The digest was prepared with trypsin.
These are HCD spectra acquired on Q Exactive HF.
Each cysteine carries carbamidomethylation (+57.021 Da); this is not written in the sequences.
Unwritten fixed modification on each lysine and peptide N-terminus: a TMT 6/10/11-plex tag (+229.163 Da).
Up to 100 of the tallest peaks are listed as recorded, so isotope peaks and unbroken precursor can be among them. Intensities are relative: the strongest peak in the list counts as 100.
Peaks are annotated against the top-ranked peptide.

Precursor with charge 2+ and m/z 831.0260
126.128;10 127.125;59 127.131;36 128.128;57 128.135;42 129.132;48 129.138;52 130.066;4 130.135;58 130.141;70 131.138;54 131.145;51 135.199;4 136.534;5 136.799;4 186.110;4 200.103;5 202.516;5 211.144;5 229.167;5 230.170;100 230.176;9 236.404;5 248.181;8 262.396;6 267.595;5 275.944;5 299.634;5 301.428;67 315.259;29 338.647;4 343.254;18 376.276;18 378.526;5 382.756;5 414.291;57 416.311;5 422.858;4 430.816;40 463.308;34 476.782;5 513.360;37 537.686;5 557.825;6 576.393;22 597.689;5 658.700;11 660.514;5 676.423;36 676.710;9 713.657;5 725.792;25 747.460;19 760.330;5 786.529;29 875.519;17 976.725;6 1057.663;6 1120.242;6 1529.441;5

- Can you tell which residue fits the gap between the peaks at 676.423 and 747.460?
  Peak-to-peak difference 71.037; matches alanine (A), residue mass 71.037.

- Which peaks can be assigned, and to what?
  376.276 y1, 463.308 y2, 576.393 y3, 786.529 y5, 343.254 b1, 414.291 b2, 513.360 b3, 676.423 b4, 747.460 b5, 875.519 b6, 315.259 a1, 200.103 internal AQ, 211.144 internal PI, 230.170 tag ion, 126.128 reporter, 127.125 reporter, 127.131 reporter, 128.128 reporter, 128.135 reporter, 129.132 reporter, 129.138 reporter, 130.135 reporter, 130.141 reporter, 131.138 reporter, 131.145 reporter

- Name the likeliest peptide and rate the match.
  IAVYAQPIISK, almost certain, 99%

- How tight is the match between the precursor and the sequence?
  The mass error is +2.7 ppm, as the calculated m/z is 831.0237.

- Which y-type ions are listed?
  y1, y2, y3 and y5.

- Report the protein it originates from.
  Ryanodine receptor 3 (Ryr3, A2AGL3), residues 3193 to 3203.

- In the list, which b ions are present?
  b1, b2, b3, b4, b5 and b6.